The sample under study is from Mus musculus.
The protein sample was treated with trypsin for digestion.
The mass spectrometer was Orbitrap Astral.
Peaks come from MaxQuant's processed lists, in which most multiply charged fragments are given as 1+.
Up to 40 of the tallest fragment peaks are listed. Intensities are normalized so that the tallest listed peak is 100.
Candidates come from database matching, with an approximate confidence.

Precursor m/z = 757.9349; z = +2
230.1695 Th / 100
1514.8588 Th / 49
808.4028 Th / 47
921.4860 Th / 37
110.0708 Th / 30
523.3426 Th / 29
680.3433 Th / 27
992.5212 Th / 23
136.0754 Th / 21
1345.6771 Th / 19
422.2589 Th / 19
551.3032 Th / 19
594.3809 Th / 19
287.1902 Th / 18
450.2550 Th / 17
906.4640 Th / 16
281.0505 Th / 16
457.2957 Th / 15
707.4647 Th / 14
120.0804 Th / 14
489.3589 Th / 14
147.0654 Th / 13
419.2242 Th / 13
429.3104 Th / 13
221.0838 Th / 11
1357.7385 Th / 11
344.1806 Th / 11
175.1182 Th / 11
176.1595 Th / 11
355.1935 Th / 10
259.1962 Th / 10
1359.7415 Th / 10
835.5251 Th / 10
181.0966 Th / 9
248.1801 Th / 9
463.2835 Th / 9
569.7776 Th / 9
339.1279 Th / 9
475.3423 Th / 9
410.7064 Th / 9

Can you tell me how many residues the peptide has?
Residue count: 9.

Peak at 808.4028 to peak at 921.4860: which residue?
Taking the difference yields 113.0832, in agreement with leucine or isoleucine (L/I), residue mass 113.0841.

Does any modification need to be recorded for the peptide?
Yes, the following: a TMT 6/10/11-plex tag on the N-terminus, deamidation on Q4 and a TMT 6/10/11-plex tag on K9.

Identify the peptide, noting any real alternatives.
[TMT6plex]-GYTQ[Deamidated]QLAFK[TMT6plex]
Confidence: 99%

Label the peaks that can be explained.
120.0804 is F immonium, 136.0754 is Y immonium, 230.1695 is intact tag, 259.1962 is a1, 287.1902 is b1, 422.2589 is a2, 450.2550 is b2, 523.3426 is y2, 551.3032 is b3, 594.3809 is y3, 680.3433 is b4, 707.4647 is y4, 808.4028 is b5, 835.5251 is y5, 921.4860 is b6, 992.5212 is b7, 1514.8588 is parent

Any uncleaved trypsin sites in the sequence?
None.

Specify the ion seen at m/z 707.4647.
That's y4 at m/z 707.4647, in other words the last 4 residues (LAFK), charge 1+.

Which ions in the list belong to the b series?
b1, b2, b3, b4, b5, b6 and b7.